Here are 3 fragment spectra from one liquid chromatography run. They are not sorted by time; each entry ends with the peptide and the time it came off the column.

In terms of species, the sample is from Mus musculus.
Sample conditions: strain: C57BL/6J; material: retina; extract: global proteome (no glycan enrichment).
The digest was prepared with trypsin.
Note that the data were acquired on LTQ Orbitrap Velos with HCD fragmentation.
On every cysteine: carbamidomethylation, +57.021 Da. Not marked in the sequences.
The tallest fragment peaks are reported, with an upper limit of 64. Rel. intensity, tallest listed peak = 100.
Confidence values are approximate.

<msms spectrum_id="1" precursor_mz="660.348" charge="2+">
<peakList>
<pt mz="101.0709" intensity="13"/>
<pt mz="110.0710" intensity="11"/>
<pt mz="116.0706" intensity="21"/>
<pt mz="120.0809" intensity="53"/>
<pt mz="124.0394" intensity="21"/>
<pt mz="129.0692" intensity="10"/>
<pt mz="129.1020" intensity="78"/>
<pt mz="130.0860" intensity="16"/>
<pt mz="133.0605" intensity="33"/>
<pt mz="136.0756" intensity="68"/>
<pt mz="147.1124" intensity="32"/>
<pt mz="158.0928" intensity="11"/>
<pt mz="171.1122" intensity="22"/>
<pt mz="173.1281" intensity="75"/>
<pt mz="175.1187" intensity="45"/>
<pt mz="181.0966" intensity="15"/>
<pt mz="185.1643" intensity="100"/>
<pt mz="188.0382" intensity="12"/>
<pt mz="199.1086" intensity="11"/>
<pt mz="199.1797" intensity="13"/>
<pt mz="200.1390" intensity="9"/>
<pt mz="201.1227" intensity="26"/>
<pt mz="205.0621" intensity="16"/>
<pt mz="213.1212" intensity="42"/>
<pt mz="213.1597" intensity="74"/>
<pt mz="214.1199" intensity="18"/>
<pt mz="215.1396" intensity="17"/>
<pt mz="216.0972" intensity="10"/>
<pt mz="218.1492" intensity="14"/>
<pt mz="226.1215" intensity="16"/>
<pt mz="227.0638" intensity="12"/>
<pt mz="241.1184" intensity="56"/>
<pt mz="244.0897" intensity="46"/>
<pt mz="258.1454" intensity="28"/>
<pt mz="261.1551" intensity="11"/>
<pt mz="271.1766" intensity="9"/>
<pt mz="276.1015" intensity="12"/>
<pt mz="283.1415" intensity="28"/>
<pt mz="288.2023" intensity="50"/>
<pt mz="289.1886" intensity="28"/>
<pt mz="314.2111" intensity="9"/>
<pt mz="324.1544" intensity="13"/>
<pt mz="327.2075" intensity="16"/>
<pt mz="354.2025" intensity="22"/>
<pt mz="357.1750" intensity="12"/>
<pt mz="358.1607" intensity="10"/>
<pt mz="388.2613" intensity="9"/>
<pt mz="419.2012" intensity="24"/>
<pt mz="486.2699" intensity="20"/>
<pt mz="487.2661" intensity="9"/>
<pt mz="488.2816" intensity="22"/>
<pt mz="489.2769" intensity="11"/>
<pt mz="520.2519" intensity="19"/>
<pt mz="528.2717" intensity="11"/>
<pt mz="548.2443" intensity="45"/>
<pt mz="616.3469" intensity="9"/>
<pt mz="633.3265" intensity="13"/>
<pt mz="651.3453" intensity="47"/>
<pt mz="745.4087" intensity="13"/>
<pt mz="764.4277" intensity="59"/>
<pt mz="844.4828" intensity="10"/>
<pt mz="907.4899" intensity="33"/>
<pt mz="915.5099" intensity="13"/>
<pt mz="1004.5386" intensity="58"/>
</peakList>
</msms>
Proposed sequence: SLGM[Oxidation]AVEDLVAAK, probability 99%
What each peak is: {"147.1124": "y1", "218.1492": "y2", "289.1886": "y3", "388.2613": "y4", "745.4087": "y7", "844.4828": "y8", "915.5099": "y9", "201.1227": "b2", "258.1454": "b3", "129.1020": "y1-H2O", "130.0860": "y1-NH3", "200.1390": "y2-H2O", "271.1766": "y3-H2O", "173.1281": "a2", "651.3453": "precursor-H2O++"}
RT (min): 30.3

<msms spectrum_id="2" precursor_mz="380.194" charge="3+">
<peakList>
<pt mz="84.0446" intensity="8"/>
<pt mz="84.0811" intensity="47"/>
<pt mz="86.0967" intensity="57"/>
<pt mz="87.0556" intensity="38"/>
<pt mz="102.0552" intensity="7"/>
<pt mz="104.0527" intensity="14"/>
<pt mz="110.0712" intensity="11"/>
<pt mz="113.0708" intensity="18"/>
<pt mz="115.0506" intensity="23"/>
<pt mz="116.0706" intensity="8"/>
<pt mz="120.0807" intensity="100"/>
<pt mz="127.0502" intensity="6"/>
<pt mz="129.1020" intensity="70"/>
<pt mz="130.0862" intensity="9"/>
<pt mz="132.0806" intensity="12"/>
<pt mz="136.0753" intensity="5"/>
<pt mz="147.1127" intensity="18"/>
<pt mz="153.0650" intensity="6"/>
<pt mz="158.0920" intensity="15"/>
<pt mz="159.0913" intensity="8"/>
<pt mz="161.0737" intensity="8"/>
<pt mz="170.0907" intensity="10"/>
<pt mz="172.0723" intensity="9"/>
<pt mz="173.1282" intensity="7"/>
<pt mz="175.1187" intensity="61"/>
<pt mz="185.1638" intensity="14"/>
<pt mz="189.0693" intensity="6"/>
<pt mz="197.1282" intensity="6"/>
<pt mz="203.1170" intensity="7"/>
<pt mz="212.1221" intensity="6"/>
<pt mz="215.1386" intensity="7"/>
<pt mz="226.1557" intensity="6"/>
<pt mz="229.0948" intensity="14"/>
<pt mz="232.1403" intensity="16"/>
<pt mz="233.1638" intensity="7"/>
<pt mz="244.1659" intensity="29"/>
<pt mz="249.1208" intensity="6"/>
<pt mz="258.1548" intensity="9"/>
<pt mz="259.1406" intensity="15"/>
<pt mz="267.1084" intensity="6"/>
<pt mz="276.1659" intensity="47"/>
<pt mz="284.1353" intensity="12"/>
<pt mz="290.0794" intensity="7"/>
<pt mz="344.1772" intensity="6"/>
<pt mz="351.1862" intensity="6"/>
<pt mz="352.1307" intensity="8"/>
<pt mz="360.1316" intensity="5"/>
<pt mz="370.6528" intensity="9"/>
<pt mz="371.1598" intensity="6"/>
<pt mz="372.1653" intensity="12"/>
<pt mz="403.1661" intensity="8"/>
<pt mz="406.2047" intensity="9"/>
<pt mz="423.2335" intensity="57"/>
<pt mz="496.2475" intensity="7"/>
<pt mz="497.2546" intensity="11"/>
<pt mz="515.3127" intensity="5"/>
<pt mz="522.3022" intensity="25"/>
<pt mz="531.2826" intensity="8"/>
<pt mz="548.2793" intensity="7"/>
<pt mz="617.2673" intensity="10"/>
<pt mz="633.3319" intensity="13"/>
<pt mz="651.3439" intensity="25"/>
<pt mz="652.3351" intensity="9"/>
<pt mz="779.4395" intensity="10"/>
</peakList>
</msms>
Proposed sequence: GGNMKEVFTR, probability 99%
What each peak is: {"175.1187": "y1", "276.1659": "y2", "423.2335": "y3", "212.1221": "y3++", "522.3022": "y4", "651.3439": "y5", "779.4395": "y6", "115.0506": "b2", "229.0948": "b3", "360.1316": "b4", "617.2673": "b6", "158.0920": "y1-NH3", "258.1548": "y2-H2O", "259.1406": "y2-NH3", "406.2047": "y3-NH3", "203.1170": "y3-H2O++", "633.3319": "y5-H2O", "87.0556": "a2", "172.0723": "internal GN", "249.1208": "internal FT", "84.0446": "imm. E-H2O", "84.0811": "imm. K-NH3", "102.0552": "imm. E", "104.0527": "imm. M", "120.0807": "imm. F"}
RT (min): 16.1

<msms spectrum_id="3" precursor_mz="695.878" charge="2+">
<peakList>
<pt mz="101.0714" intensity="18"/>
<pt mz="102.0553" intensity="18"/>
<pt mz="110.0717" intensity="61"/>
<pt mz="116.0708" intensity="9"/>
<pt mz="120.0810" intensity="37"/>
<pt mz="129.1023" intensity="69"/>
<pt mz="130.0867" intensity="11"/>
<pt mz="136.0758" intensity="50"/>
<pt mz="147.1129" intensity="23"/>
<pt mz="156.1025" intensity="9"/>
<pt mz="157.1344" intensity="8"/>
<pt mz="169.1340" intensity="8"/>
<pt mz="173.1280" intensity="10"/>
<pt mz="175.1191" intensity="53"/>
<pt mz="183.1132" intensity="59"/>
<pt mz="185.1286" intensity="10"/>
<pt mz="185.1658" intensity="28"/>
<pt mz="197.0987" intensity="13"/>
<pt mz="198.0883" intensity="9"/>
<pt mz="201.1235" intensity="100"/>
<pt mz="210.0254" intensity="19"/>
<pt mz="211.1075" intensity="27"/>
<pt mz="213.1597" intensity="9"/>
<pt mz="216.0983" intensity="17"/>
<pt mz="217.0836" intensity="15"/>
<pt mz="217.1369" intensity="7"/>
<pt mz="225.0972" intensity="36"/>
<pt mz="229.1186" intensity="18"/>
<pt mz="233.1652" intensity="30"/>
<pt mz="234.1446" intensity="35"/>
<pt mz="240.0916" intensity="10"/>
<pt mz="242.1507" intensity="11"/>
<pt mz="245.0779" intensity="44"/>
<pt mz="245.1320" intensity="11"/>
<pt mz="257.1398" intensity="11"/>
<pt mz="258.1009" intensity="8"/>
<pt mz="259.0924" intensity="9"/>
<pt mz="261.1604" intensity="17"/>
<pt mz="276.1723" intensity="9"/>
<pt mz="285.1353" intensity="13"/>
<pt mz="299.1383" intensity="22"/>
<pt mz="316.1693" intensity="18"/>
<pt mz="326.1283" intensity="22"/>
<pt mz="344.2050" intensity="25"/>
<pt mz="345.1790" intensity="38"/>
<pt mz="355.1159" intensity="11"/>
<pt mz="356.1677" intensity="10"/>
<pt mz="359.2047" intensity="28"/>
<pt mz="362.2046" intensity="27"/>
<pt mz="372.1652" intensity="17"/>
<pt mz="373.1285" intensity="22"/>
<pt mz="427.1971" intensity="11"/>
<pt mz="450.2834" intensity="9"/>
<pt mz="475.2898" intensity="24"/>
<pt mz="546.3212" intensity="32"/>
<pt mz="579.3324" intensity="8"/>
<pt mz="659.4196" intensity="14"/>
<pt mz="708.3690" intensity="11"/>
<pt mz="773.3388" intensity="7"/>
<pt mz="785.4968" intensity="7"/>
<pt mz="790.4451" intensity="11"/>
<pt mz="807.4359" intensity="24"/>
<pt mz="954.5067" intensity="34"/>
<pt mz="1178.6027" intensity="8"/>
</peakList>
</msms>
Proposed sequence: LVSHFVEEFKR, probability 99%
What each peak is: {"175.1191": "y1", "450.2834": "y3", "579.3324": "y4", "708.3690": "y5", "807.4359": "y6", "954.5067": "y7", "1178.6027": "y9", "213.1597": "b2", "185.1658": "a2", "372.1652": "internal SHF", "102.0553": "imm. E", "110.0717": "imm. H", "120.0810": "imm. F"}
RT (min): 25.5